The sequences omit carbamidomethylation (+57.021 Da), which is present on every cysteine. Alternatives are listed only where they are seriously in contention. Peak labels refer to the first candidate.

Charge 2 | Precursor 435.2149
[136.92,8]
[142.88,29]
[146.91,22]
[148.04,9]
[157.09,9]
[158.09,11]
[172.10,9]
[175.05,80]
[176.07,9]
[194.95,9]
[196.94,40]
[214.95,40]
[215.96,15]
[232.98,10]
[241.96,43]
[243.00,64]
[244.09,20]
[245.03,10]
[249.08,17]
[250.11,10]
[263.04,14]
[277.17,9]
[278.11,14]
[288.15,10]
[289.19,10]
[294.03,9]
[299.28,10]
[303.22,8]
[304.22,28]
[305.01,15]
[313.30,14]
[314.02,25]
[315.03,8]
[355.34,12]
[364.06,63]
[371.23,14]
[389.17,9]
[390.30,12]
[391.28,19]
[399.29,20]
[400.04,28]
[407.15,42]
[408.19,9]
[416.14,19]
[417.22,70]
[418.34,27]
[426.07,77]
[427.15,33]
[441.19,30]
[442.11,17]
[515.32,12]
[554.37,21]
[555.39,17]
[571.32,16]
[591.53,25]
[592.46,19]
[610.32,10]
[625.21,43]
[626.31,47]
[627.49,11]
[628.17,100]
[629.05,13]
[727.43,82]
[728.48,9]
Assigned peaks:
146.91 y(1)
628.17 y(5)
364.06 y(6)(2+)
142.88 b(2)
241.96 b(3)
400.04 b(5)
426.07 precursor-H2O(2+)
629.05 y(5) 13C
Proposed peptide: AAVGTCYK (0.95)
Elemental formula: C37H60N10O12S; Precursor mass error: +4.5 ppm; Intensity explained: 24%; Bond coverage: 4 of 7; Protein's organism: Escherichia coli; Precursor neutral mass: 868.415 Da; Residues whose order the peaks leave open: G4-T5, C6-Y7

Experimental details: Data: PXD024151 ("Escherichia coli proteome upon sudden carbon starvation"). This one is from Escherichia coli. Experimental condition: material: cells. Digestion of the proteins employed trypsin. Peptides were fragmented with CID and the spectra were recorded on LTQ Orbitrap Elite. Fragment tolerance: 0.5 m/z.